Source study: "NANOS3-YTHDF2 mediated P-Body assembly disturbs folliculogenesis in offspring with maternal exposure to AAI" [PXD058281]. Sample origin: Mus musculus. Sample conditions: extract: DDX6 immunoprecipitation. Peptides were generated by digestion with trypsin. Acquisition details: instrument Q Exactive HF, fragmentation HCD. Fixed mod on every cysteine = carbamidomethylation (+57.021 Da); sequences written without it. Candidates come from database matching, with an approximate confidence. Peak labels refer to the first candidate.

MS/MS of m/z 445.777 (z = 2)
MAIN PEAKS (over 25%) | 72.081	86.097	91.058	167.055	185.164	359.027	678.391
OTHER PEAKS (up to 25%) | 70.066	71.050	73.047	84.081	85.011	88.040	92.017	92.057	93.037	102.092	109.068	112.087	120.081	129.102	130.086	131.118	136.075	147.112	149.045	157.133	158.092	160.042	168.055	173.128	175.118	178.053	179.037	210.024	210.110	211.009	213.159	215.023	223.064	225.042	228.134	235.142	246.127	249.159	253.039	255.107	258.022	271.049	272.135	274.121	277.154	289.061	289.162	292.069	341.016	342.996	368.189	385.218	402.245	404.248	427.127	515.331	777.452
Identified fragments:
* 175.118 = y1 +R
* 289.162 = y2 +N
* 402.245 = y3 +L
* 515.331 = y4 +I
* 678.391 = y5 +Y
* 777.452 = y6 +V
* 213.159 = b2 +LV
* 158.092 = y1-NH3
* 272.135 = y2-NH3
* 385.218 = y3-NH3
* 185.164 = a2
* 228.134 = internal LN
* 249.159 = internal YI-CO
* 277.154 = internal YI
* 72.081 = immonium V
* 86.097 = immonium L/I
* 112.087 = immonium R-NH3
* 136.075 = immonium Y
Peptide: LVYILNR
Estimated confidence: near certain
Monoisotopic mass: 889.5385 Da
Intensity explained: 48%
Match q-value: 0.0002
Source protein: Splicing factor 3B subunit 3 (Sf3b3, Q921M3)
Taxon: Mus musculus
Order taken from the database: none